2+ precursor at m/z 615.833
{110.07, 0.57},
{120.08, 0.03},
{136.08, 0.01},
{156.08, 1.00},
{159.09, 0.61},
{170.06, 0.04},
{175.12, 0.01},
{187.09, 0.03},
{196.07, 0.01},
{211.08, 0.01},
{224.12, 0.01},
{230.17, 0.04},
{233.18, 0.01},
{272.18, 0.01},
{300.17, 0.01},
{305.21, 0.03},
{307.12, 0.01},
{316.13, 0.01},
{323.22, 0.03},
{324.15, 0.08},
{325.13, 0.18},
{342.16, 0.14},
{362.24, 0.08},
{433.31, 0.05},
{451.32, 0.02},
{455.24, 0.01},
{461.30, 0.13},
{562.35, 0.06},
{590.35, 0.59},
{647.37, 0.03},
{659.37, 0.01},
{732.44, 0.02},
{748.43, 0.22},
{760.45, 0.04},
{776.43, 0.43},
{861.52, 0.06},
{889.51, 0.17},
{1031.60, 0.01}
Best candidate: [+304.2071]-GVEWLWH
Confidence: 0.99
Close rivals: none found
Calculated mass: 1229.6518 Da
Bond coverage: 6 of 6
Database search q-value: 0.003
Protein's organism: Homo sapiens
Cleavage: one end was not made by the enzyme
Peak annotations:
156.08 → y1
342.16 → y2
455.24 → y3
362.24 → b1
461.30 → b2
590.35 → b3
776.43 → b4
889.51 → b5
324.15 → y2-H2O
433.31 → a2
562.35 → a3
748.43 → a4
861.52 → a5
272.18 → internal WL-CO
300.17 → internal WL
316.13 → internal EW
110.07 → immonium H
159.09 → immonium W
305.21 → tag ion

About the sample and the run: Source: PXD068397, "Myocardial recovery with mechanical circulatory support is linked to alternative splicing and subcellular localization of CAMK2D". Sample from Homo sapiens. Digestion of the proteins employed trypsin. Mass spectrometer used: Q Exactive HF-X. Charge deconvolution was applied to those fragments whose charge was readable.